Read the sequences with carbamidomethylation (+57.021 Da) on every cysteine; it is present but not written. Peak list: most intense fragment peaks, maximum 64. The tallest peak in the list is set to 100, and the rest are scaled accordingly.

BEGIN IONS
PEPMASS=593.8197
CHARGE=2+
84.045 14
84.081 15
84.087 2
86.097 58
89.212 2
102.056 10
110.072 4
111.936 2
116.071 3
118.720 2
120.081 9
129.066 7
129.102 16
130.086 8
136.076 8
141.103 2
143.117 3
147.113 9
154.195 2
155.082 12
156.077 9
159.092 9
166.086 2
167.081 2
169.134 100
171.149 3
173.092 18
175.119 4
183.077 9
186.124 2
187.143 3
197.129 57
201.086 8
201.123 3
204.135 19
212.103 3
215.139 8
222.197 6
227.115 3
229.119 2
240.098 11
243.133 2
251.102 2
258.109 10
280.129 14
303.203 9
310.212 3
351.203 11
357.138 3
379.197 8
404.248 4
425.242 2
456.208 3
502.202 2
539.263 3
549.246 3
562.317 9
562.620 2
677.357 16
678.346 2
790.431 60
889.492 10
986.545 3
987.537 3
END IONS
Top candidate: EAPVIDSATVGK (0.99)
Modified residues: none
Elemental formula: C51H87N13O19
Monoisotopic mass: 1185.6241 Da
Precursor error: +0.6 ppm
Matched intensity: 74%
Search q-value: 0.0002
Protein match: propanoyl-CoA C-acyltransferase (SMACR_08249, A0A8S8ZMG0)
Species: Sordaria macrospora
Precursor neutral mass: 1185.625 Da
Residues the ladder does not order: E1-A2, S7-A8
Explained peaks: 84.045 imm. E-H2O, 84.081 imm. K-NH3, 86.097 imm. L/I, 102.056 a1, 129.102 y1-H2O, 130.086 y1-NH3, 147.113 y1, 169.134 int PV-CO, 173.092 a2, 183.077 b2-H2O, 186.124 y2-H2O, 197.129 int PV, 201.086 b2, 201.123 int TV, 204.135 y2, 229.119 int ID, 280.129 b3-H2O, 303.203 y3, 310.212 int PVI, 379.197 b4-H2O, 404.248 y4, 425.242 int PVID, 562.317 y6, 677.357 y7, 790.431 y8, 889.492 y9, 986.545 y10

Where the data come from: The origin of the sample is Sordaria macrospora. Proteolysis: trypsin. Acquisition was done on Q Exactive HF. Peaks come from MaxQuant's processed lists, in which most multiply charged fragments are given as 1+.